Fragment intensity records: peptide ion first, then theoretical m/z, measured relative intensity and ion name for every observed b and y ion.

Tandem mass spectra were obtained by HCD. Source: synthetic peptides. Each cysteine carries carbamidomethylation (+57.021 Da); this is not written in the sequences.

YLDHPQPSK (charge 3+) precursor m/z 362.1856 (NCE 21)
147.113	4	y(1)
234.145	2	y(2)
265.124	2	b(4)^2
277.155	6	b(2)
278.658	33	y(5)^2
331.198	21	y(3)
347.188	24	y(6)^2
377.680	2	b(6)^2
404.701	84	y(7)^2
459.256	1	y(4)
461.243	100	y(8)^2
529.241	5	b(4)
556.309	29	y(5)
693.368	2	y(6)
754.352	2	b(6)

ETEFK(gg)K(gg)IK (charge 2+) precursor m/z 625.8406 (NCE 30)
147.113	100	y(1)
231.098	48	b(2)
260.197	49	y(2)
360.140	30	b(3)
446.274	50	y(5)^2
502.335	93	y(3)
561.319	54	y(7)^2
744.473	93	y(4)
891.541	90	y(5)
1020.584	86	y(6)

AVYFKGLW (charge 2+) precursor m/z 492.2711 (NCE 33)
171.113	62	b(2)
205.097	34	y(1)
318.181	8	y(2)
334.176	16	b(3)
375.203	3	y(3)
407.218	6	y(6)^2
481.245	3	b(4)
503.298	100	y(4)
609.340	94	b(5)
650.366	67	y(5)
666.361	6	b(6)
779.445	4	b(7)
813.429	80	y(6)
912.498	2	y(7)

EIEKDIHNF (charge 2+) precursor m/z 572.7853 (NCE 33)
166.086	43	y(1)
243.134	34	b(2)
280.129	57	y(2)
387.201	16	y(6)^2
417.188	70	y(3)
433.224	33	b(7)^2
451.722	16	y(7)^2
490.246	95	b(8)^2
508.264	20	y(8)^2
530.272	35	y(4)
615.298	44	b(5)
645.299	40	y(5)
728.383	26	b(6)
773.394	49	y(6)
865.441	45	b(7)
902.437	100	y(7)
979.484	7	b(8)

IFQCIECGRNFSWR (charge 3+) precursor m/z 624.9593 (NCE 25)
175.119	1	y(1)
261.160	20	b(2)
389.218	6	b(3)
461.736	3	y(7)^2
541.751	8	y(8)^2
549.249	2	b(4)
606.272	18	y(9)^2
662.814	17	y(10)^2
709.342	1	y(5)
742.830	61	y(11)^2
806.859	100	y(12)^2
880.393	33	y(13)^2